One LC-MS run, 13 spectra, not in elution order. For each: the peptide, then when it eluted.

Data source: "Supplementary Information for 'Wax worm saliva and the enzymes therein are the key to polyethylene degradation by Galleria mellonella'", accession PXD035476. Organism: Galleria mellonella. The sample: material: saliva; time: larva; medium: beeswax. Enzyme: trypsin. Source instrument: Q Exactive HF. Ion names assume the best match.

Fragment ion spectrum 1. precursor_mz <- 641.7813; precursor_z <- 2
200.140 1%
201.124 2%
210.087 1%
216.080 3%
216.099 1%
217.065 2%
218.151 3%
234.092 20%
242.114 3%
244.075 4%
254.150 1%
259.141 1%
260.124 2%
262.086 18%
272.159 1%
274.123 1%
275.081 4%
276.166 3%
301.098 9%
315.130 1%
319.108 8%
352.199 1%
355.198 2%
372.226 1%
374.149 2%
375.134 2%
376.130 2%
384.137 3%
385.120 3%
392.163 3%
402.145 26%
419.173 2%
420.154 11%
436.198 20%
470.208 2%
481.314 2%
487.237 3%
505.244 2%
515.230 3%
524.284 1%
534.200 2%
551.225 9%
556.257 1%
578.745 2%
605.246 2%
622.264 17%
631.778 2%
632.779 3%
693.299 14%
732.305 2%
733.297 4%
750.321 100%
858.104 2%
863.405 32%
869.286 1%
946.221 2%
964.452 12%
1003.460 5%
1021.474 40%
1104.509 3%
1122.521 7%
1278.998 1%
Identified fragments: 276.166 y2; 436.198 y3; 551.225 y4; 622.264 y5; 693.299 y6; 750.321 y7; 863.405 y8; 964.452 y9; 1021.474 y10; 1122.521 y11; 262.086 b2; 319.108 b3; 420.154 b4; 259.141 y2-17; 419.173 y3-17; 534.200 y4-17; 732.305 y7-18; 733.297 y7-17; 1003.460 y10-18; 1104.509 y11-18; 244.075 b2-18; 301.098 b3-18; 402.145 b4-18; 515.230 b5-18; 234.092 a2; 392.163 a4; 632.779 precursor-18(2+); 242.114 internal TGT-18; 254.150 internal GTI-18; 260.124 internal TGT; 272.159 internal GTI; 315.130 internal GAAD
Likeliest peptide: C[Carbamidomethyl]TGTIGAADC[Carbamidomethyl]TR, probability 99%
Eluted at 7.9 min

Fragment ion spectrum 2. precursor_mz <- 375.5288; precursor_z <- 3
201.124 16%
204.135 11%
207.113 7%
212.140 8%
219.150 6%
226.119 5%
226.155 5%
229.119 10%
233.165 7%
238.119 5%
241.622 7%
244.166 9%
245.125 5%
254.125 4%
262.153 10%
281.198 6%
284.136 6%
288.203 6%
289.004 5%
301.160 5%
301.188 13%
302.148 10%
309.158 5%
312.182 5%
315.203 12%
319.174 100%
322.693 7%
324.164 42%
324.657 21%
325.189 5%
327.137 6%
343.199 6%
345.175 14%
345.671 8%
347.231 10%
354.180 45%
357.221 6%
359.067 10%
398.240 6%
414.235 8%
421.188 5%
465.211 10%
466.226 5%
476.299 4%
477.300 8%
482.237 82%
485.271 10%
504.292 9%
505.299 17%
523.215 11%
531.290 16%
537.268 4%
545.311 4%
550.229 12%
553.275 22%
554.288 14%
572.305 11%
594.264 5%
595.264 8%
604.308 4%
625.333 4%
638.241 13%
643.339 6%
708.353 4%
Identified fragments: 262.153 y2; 319.174 y3; 482.237 y4; 241.622 y4(2+); 553.275 y5; 414.235 b4; 485.271 b5; 572.305 b6; 643.339 b7; 245.125 y2-17; 301.160 y3-18; 302.148 y3-17; 465.211 y4-17; 281.198 b3-18; 625.333 b7-18; 201.124 internal LD-28; 229.119 internal LD
Likeliest peptide: GKLDASAYGSR, probability 99%
Eluted at 7.5 min

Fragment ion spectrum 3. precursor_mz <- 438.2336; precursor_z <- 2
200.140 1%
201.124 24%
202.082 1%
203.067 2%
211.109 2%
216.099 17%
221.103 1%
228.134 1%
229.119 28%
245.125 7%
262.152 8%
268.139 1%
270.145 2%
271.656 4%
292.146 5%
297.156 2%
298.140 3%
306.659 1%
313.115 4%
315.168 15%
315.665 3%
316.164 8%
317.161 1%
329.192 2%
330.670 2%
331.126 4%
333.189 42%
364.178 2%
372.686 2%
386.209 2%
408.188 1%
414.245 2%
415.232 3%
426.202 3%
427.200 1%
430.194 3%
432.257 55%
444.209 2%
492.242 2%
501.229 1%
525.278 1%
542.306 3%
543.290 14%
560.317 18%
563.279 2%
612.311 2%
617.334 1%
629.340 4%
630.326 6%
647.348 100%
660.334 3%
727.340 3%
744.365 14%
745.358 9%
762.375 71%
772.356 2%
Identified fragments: 262.152 y2; 333.189 y3; 432.257 y4; 560.317 y5; 647.348 y6; 762.375 y7; 229.119 b2; 444.209 b4; 245.125 y2-17; 316.164 y3-17; 414.245 y4-18; 415.232 y4-17; 542.306 y5-18; 543.290 y5-17; 271.656 y5-18(2+); 629.340 y6-18; 630.326 y6-17; 315.665 y6-17(2+); 744.365 y7-18; 372.686 y7-18(2+); 211.109 b2-18; 298.140 b3-18; 426.202 b4-18; 201.124 a2; 200.140 internal QV-28; 203.067 internal DS; 216.099 internal SQ; 228.134 internal QV; 297.156 internal SQV-18; 313.115 internal DSQ-18; 315.168 internal SQV; 331.126 internal DSQ; 430.194 internal DSQV
Likeliest peptide: LDSQVASR, probability 99%
Eluted at 6.5 min

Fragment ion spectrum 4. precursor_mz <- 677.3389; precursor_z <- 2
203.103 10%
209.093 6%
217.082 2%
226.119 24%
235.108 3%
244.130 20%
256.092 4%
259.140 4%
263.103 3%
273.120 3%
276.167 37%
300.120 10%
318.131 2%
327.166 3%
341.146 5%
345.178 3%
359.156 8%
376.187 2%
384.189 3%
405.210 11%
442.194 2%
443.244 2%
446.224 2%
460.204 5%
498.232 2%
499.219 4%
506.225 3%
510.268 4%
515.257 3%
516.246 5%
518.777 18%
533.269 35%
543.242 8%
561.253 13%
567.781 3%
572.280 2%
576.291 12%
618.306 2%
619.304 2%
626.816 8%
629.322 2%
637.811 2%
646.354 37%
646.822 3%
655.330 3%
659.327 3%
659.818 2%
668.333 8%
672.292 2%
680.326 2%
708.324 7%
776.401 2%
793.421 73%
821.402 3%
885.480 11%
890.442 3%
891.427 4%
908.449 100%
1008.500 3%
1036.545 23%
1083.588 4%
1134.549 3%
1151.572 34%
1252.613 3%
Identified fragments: 276.167 y2; 405.210 y3; 533.269 y4; 646.354 y5; 793.421 y6; 908.449 y7; 1036.545 y8; 518.777 y8(2+); 1151.572 y9; 576.291 y9(2+); 1252.613 y10; 626.816 y10(2+); 203.103 b2; 318.131 b3; 446.224 b4; 561.253 b5; 708.324 b6; 821.402 b7; 259.140 y2-17; 515.257 y4-18; 516.246 y4-17; 629.322 y5-17; 776.401 y6-17; 890.442 y7-18; 891.427 y7-17; 510.268 y8-17(2+); 1134.549 y9-17; 567.781 y9-17(2+); 618.306 y10-17(2+); 300.120 b3-18; 543.242 b5-18; 680.326 a6; 668.333 precursor-18(2+); 217.082 internal TD; 235.108 internal DF-28; 244.130 internal DK; 263.103 internal DF; 327.166 internal TDK-18; 345.178 internal TDK; 359.156 internal DKD; 376.187 internal DFI; 460.204 internal TDKD; 506.225 internal DKDF
Likeliest peptide: TTDKDFIQETR, probability 99%
Eluted at 13.0 min

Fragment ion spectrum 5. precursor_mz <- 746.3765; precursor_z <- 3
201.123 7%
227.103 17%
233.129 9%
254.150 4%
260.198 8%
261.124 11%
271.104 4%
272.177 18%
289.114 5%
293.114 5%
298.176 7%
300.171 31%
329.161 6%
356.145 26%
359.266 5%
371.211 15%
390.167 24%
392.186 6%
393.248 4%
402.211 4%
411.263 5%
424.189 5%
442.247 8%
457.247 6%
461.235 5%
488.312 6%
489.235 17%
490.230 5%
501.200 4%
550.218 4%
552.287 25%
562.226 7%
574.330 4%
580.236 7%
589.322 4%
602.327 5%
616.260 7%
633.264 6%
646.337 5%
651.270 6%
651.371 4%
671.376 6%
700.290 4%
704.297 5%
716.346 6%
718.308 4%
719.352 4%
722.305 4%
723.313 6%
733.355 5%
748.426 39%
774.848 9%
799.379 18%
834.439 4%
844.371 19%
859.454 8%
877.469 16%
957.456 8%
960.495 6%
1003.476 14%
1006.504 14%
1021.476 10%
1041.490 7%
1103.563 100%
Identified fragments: 260.198 y2; 359.266 y3; 488.312 y4; 651.371 y5; 748.426 y6; 877.469 y7; 1006.504 y8; 1103.563 y9; 552.287 y9(2+); 300.171 b2; 371.211 b3; 442.247 b4; 646.337 b6; 1021.476 b10; 859.454 y7-18; 272.177 a2; 201.123 internal SI; 227.103 internal PE; 233.129 internal PY-28; 261.124 internal PY; 271.104 internal SSN-18; 289.114 internal SSN; 293.114 internal YE; 298.176 internal SIP; 329.161 internal WAA; 356.145 internal PEE; 390.167 internal EPY; 392.186 internal YEV; 489.235 internal PYEV; 616.260 internal PEEPY
Likeliest peptide: LWAAFGSSNSIPEEPYEVLK, probability 99%
Eluted at 62.6 min

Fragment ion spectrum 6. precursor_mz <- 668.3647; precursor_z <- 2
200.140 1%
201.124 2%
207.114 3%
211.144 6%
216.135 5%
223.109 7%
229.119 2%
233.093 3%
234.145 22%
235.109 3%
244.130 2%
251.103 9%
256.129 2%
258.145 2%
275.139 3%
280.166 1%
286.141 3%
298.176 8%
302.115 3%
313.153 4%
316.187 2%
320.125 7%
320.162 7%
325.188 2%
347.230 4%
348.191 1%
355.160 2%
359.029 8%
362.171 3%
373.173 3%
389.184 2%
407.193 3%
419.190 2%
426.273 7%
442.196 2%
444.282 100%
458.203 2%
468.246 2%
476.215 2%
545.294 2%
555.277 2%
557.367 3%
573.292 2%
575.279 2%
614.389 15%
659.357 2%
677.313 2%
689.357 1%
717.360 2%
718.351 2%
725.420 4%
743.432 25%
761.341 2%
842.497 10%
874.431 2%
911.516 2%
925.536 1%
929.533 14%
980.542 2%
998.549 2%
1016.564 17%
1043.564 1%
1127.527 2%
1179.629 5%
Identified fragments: 234.145 y2; 347.230 y3; 444.282 y4; 557.367 y5; 614.389 y6; 743.432 y7; 842.497 y8; 929.533 y9; 1016.564 y10; 1179.629 y11; 320.162 b3; 407.193 b4; 216.135 y2-18; 426.273 y4-18; 725.420 y7-18; 911.516 y9-18; 998.549 y10-18; 389.184 b4-18; 476.215 b5-18; 575.279 b6-18; 761.341 b8-18; 874.431 b9-18; 659.357 precursor-18(2+); 201.124 internal LS; 211.144 internal IP; 223.109 internal YS-28; 229.119 internal VE; 233.093 internal YS-18; 251.103 internal YS; 280.166 internal PLS-18; 286.141 internal VEG; 298.176 internal PLS; 373.173 internal SVEG
Likeliest peptide: GVYSSVEGIPLSK, probability 99%
Eluted at 35.4 min

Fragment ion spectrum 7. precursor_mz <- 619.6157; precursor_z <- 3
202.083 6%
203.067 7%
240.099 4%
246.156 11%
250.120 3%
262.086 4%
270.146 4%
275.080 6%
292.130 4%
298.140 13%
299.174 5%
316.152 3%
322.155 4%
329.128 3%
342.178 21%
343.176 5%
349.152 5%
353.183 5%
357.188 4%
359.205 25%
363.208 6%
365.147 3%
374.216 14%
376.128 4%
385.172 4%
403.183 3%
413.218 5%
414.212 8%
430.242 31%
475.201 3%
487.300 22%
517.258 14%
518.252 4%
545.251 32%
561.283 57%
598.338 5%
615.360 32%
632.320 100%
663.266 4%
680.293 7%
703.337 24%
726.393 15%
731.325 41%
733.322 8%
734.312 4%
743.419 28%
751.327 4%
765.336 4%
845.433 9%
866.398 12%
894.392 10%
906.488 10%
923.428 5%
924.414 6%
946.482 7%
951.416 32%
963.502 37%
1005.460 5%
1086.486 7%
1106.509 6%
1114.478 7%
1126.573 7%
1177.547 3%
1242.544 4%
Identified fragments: 359.205 y3; 430.242 y4; 561.283 y5; 632.320 y6; 845.433 y8; 1005.460 y9; 1106.509 y10; 1177.547 y11; 203.067 b2; 316.152 b3; 403.183 b4; 680.293 b6; 751.327 b7; 342.178 y3-17; 413.218 y4-17; 414.212 y8-18(2+); 545.251 y10-17(2+); 298.140 b3-18; 385.172 b4-18; 663.266 b6-17; 733.322 b7-18; 202.083 internal SN; 262.086 internal TC[Carbamidomethyl]; 275.080 internal C[Carbamidomethyl]N; 349.152 internal NYA; 365.147 internal SNY; 376.128 internal TC[Carbamidomethyl]N; 475.201 internal TC[Carbamidomethyl]NV
Likeliest peptide: DSLSNYATC[Carbamidomethyl]NVAMAPSR, probability 99%
Probable co-eluting peptide: RGEAMWYGYQQLQAR (3+), giving 246.156 y2; 343.176 b3; 374.216 y3; 487.300 y4; 615.360 y5; 743.419 y6; 894.392 b7; 951.416 b8; 963.502 y8; 1114.478 b9; 1126.573 y9; 1242.544 b10
Eluted at 36.9 min

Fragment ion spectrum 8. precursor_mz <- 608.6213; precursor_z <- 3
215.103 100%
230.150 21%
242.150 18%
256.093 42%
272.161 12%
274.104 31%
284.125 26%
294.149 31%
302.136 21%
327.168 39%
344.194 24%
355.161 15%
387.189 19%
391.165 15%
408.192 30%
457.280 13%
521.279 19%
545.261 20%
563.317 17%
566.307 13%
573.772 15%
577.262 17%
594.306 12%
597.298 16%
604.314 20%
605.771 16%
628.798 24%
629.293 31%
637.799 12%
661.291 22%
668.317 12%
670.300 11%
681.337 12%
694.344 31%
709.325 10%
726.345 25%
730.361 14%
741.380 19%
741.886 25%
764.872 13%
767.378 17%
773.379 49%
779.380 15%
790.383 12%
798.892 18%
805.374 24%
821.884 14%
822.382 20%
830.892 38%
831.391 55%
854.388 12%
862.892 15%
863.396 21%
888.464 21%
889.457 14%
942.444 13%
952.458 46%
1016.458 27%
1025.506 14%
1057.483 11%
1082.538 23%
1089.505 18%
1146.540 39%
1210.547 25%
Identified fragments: 294.149 y2; 408.192 y3; 521.279 y4; 668.317 y5; 1016.458 y8; 577.262 y9(2+); 1210.547 y10; 605.771 y10(2+); 726.345 y12(2+); 805.374 y14(2+); 862.892 y15(2+); 215.103 b2; 302.136 b3; 230.150 y2-64; 344.194 y3-64; 391.165 y3-17; 457.280 y4-64; 604.314 y5-64; 767.378 y6-64; 952.458 y8-64; 545.261 y9-64(2+); 1146.540 y10-64; 573.772 y10-64(2+); 661.291 y11-17(2+); 694.344 y12-64(2+); 773.379 y14-64(2+); 830.892 y15-64(2+); 284.125 b3-18; 355.161 b4-18; 790.383 b8-18; 256.093 internal DSA-18; 272.161 internal SAL; 274.104 internal DSA; 387.189 internal DSAL; 831.391 y15-64(2+) iso1; 863.396 y15(2+) iso1
Likeliest peptide: VDSALQGHGQYM[Oxidation]LNM[Oxidation]K, probability 99%
Eluted at 18.3 min

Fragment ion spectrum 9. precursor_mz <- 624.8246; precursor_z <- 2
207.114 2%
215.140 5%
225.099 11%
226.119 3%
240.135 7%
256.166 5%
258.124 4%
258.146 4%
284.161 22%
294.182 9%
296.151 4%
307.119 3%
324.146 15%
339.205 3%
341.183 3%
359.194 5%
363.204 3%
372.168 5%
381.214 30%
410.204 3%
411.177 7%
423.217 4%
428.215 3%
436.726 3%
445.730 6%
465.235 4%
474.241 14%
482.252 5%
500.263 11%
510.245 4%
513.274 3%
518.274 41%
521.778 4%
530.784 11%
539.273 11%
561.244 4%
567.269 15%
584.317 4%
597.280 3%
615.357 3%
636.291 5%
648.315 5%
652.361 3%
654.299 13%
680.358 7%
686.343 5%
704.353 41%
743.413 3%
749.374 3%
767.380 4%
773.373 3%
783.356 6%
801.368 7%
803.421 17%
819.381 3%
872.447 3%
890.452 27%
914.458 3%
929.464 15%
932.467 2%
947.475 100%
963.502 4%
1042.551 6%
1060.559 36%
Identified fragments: 294.182 y2; 381.214 y3; 518.274 y4; 704.353 y5; 803.421 y6; 890.452 y7; 445.730 y7(2+); 947.475 y8; 474.241 y8(2+); 1060.559 y9; 530.784 y9(2+); 359.194 b4; 363.204 y3-18; 500.263 y4-18; 686.343 y5-18; 872.447 y7-18; 436.726 y7-18(2+); 929.464 y8-18; 465.235 y8-18(2+); 1042.551 y9-18; 521.778 y9-18(2+); 284.161 b3-18; 341.183 b4-18; 428.215 b5-18; 215.140 internal TL; 225.099 internal HS; 240.135 internal LGS-18; 258.146 internal LGS; 296.151 internal WH-28; 324.146 internal WH; 372.168 internal HSF; 411.177 internal WHS; 423.217 internal VWH; 510.245 internal SVWH
Likeliest peptide: STLGSVWHSFK, probability 99%
Eluted at 31.9 min

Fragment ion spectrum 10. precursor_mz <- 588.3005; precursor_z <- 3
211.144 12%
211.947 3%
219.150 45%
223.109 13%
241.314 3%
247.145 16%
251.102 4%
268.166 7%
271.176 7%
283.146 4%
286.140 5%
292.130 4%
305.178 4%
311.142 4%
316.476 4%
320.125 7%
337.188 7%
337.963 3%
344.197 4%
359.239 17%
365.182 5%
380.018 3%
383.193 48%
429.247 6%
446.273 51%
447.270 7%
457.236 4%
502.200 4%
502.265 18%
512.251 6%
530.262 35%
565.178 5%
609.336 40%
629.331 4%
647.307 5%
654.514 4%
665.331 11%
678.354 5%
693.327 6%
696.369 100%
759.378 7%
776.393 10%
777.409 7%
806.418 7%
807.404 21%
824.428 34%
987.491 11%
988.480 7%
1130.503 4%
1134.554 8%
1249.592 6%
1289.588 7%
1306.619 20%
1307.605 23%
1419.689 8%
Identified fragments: 359.239 y3; 446.273 y4; 609.336 y5; 696.369 y6; 824.428 y7; 987.491 y8; 1134.554 y9; 1249.592 y10; 1306.619 y11; 1419.689 y12; 247.145 b2; 344.197 b3; 629.331 b6; 776.393 b7; 271.176 y2-17; 429.247 y4-17; 678.354 y6-18; 806.418 y7-18; 807.404 y7-17; 1289.588 y11-17; 219.150 a2; 211.144 internal PL; 223.109 internal SY-28; 251.102 internal SY; 268.166 internal PLG; 283.146 internal FY-28; 286.140 internal LGD; 292.130 internal YQ; 311.142 internal FY; 320.125 internal GDF; 383.193 internal PLGD; 530.262 internal PLGDF; 693.327 internal PLGDFY
Likeliest peptide: VFPLGDFYQSYSAIR, probability 99%
Eluted at 62.2 min

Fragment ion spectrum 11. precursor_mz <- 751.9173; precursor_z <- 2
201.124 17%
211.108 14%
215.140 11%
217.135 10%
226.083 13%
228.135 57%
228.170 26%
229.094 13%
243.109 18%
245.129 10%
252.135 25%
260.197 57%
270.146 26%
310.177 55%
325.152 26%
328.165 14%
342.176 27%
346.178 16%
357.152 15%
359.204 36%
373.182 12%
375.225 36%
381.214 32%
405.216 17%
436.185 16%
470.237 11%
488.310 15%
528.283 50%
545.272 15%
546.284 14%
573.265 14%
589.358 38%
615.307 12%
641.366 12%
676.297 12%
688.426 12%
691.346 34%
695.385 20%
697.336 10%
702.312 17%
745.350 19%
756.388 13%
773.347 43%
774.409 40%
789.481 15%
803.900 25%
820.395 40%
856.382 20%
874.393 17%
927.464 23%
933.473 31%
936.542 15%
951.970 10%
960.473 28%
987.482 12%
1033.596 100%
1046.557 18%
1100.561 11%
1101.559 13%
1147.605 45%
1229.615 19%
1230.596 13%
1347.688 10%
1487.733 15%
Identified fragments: 260.197 y2; 375.225 y3; 488.310 y4; 589.358 y5; 688.426 y6; 789.481 y7; 936.542 y8; 1033.596 y9; 228.135 b2; 342.176 b3; 470.237 b4; 211.108 b2-17; 325.152 b3-17; 697.336 b6-17; 328.165 internal PFT-18; 346.178 internal PFT; 357.152 internal NNQ
Likeliest peptide: LNNQPFTVTIDIK, probability 99%
Eluted at 44.7 min

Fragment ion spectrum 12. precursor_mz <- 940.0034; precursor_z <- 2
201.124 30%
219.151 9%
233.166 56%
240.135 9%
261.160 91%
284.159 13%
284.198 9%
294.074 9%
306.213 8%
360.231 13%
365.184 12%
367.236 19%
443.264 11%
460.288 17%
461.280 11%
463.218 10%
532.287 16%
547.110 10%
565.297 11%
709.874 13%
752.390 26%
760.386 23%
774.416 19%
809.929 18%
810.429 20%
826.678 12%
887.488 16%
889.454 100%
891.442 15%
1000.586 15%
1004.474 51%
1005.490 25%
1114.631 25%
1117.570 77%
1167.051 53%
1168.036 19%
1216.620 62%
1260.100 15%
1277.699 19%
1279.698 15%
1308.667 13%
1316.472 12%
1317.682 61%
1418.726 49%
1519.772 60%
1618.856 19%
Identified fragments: 460.288 y4; 752.390 y6; 889.454 y7; 1004.474 y8; 1117.570 y9; 1216.620 y10; 1317.682 y11; 1418.726 y12; 709.874 y12(2+); 1519.772 y13; 760.386 y13(2+); 1618.856 y14; 809.929 y14(2+); 261.160 b2; 360.231 b3; 461.280 b4; 443.264 b4-18; 233.166 a2; 201.124 internal VT; 810.429 y14(2+) iso1
Likeliest peptide: LFVTTTVLDHYETALR, probability 99%
Eluted at 53.0 min

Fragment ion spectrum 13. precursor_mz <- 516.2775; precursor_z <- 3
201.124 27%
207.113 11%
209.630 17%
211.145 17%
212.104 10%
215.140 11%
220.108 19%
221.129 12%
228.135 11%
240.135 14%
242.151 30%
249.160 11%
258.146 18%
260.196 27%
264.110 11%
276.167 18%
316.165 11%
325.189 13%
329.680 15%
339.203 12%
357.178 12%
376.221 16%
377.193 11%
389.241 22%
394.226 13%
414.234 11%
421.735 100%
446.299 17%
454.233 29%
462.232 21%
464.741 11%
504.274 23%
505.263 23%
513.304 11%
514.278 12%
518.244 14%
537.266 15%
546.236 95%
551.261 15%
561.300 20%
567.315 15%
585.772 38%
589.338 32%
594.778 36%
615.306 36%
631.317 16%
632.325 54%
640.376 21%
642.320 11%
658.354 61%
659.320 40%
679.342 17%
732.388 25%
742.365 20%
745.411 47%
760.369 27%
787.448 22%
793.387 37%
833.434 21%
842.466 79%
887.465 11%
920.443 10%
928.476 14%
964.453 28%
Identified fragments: 446.299 y4; 640.376 y6; 787.448 y7; 394.226 y7(2+); 546.236 b4; 659.320 b5; 760.369 b6; 964.453 b8; 551.261 b9(2+); 594.778 b10(2+); 215.140 y4-17(2+); 742.365 b6-18; 585.772 b10-18(2+); 642.320 b11-18(2+); 518.244 a4
Likeliest peptide: MREEITFGHSIVK, probability 90%
Eluted at 22.7 min